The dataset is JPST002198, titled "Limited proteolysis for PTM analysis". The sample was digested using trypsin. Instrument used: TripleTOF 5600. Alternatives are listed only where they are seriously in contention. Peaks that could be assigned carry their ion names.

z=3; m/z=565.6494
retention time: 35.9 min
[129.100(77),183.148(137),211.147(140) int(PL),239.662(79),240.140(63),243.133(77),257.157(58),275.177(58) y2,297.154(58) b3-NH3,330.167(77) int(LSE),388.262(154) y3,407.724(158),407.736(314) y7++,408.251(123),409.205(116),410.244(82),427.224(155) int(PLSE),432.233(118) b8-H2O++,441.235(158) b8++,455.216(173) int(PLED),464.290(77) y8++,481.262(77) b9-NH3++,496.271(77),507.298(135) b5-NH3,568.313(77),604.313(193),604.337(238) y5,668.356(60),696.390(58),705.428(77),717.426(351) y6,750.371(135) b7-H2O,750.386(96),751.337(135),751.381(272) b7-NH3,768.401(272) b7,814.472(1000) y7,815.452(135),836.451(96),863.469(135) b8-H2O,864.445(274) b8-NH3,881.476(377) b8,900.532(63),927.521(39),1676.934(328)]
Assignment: QGKPLEDLPLSELQK 90%
Monoisotopic mass: 1693.9251 Da
Precursor mass error: +0.8 ppm
Bond coverage: 6 of 14
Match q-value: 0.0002
Protein: Argininosuccinate lyase (argH, P11447)
Position in protein: 398-412
Taxon: Escherichia coli
Observed mass: 1693.926 Da
Residues the ladder does not order: Q1-D7, S11-E12, Q14-K15